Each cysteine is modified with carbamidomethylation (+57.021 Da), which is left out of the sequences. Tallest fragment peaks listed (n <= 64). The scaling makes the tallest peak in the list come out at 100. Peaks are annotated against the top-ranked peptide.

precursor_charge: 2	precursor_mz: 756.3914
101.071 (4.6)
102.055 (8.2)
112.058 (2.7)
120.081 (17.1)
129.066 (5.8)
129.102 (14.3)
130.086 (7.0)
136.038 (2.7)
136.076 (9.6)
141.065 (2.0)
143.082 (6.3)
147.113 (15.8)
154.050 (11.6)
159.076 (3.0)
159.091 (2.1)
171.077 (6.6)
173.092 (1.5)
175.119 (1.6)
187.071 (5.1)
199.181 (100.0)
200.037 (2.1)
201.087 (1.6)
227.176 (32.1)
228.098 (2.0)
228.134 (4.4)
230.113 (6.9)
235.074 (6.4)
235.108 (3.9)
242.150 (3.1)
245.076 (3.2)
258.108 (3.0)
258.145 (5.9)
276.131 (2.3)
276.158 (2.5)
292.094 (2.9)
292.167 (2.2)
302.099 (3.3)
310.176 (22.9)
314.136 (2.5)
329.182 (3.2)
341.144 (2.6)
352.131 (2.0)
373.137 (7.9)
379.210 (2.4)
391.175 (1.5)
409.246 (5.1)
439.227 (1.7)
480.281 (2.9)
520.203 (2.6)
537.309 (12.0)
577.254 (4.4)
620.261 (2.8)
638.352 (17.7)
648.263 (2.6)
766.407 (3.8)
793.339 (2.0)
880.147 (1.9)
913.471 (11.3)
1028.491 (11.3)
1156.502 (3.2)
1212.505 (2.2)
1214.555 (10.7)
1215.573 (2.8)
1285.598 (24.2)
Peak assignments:
m/z 147.11: y1 +K
m/z 310.18: y2 +Y
m/z 409.25: y3 +V
m/z 480.28: y4 +A
m/z 537.31: y5 +G
m/z 638.35: y6 +T
m/z 766.41: y7 +Q
m/z 913.47: y8 +F
m/z 1028.49: y9 +D
m/z 1214.56: y11 +GE
m/z 1285.60: y12 +A
m/z 227.18: b2 +LI
m/z 129.10: y1-H2O
m/z 130.09: y1-NH3
m/z 292.17: y2-H2O
m/z 199.18: a2
m/z 129.07: internal AG
m/z 141.07: internal TG-H2O
m/z 159.08: internal TG
m/z 187.07: internal GE
m/z 228.13: internal GAV
m/z 230.11: internal QT
m/z 242.15: internal IAG
m/z 245.08: internal ED
m/z 258.11: internal AGE
m/z 302.10: internal GED
m/z 329.18: internal TGAV
m/z 373.14: internal AGED
m/z 520.20: internal EDFQ
m/z 101.07: Q immonium
m/z 102.06: E immonium
m/z 120.08: F immonium
m/z 136.08: Y immonium
Best candidate: LIAGEDFQTGAVYK (99%)
Molecular formula: C69H106N16O22
Calculated monoisotopic mass: 1510.7668 Da
Mass error: +1.0 ppm
Explained intensity: 80%
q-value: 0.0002
Protein match: Lipoprotein (TPE_1955, S6A8U3)
Residues the ladder does not order: G4-E5

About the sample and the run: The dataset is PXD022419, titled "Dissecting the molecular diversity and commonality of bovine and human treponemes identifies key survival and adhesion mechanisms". Sample details: organism: Treponema pedis; material: cell pellet. Peptides were generated by digestion with trypsin. Data acquired on Q Exactive.